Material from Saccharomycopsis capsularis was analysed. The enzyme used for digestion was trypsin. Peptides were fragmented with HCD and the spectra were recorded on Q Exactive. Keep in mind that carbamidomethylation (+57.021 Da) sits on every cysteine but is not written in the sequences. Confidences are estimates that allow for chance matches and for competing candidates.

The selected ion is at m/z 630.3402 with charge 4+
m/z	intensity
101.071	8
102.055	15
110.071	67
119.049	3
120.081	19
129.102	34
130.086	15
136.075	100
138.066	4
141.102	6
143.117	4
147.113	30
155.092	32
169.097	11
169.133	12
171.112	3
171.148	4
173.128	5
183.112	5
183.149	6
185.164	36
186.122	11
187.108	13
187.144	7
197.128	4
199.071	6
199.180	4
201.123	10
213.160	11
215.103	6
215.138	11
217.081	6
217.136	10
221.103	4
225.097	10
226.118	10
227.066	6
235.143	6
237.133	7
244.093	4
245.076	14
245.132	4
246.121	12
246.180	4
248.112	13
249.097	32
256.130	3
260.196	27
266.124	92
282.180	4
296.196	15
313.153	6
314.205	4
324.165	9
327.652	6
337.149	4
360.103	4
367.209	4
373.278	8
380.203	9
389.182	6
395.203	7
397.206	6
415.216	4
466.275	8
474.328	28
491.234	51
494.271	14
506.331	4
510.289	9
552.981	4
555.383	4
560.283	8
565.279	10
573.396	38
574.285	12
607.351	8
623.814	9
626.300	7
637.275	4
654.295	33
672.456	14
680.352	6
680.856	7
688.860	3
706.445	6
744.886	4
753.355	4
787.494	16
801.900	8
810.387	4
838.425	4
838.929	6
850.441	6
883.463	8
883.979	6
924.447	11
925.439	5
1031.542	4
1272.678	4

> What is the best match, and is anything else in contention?
#1 HQPQYVGLSHVLQDEDVVTILK (99%)

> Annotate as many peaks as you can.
{"immonium Q": 101.071, "immonium E": 102.055, "immonium H": 110.071, "y1-H2O": 129.102, "y1-NH3": 130.086, "immonium Y": 136.075, "GL-CO internal": 143.117, "y1": 147.113, "GL internal": 171.112, "LS-CO internal": 173.128, "LS-H2O internal": 183.112, "VL-CO internal": 185.164, "DV-CO internal": 187.108, "y3^2": 187.144, "TI-H2O internal": 197.128, "LS internal": 201.123, "VL internal": 213.160, "DV internal": 215.103, "TI internal": 215.138, "DE-CO internal": 217.081, "SH internal": 225.097, "QP internal": 226.118, "DE-H2O internal": 227.066, "HV internal": 237.133, "QD internal": 244.093, "DE internal": 245.076, "b4^2": 246.121, "b2-H2O": 248.112, "b2-NH3": 249.097, "y2": 260.196, "b2": 266.124, "VTI-H2O internal": 296.196, "VTI internal": 314.205, "SHV internal": 324.165, "b5^2": 327.652, "DED internal": 360.103, "y3": 373.278, "PQY internal": 389.182, "GLSH internal": 395.203, "DVVT internal": 415.216, "y4": 474.328, "b4": 491.234, "y5-H2O": 555.383, "b10-H2O^2": 565.279, "y5": 573.396, "b10^2": 574.285, "b11^2": 623.814, "a5": 626.300, "b5-NH3": 637.275, "b5": 654.295, "y6": 672.456, "b12^2": 680.352, "b12^2 13C": 680.856, "y7": 787.494, "b14^2": 801.900, "b7": 810.387}

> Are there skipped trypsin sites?
No missed cleavages.

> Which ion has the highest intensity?
Identity of m/z 136.075: immonium Y - the immonium ion of tyrosine.

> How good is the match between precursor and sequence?
The calculated m/z equals 630.3380; accordingly, the error equals +3.6 ppm.

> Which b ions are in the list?
b2, b4, b5, b7, b10, b11, b12 and b14.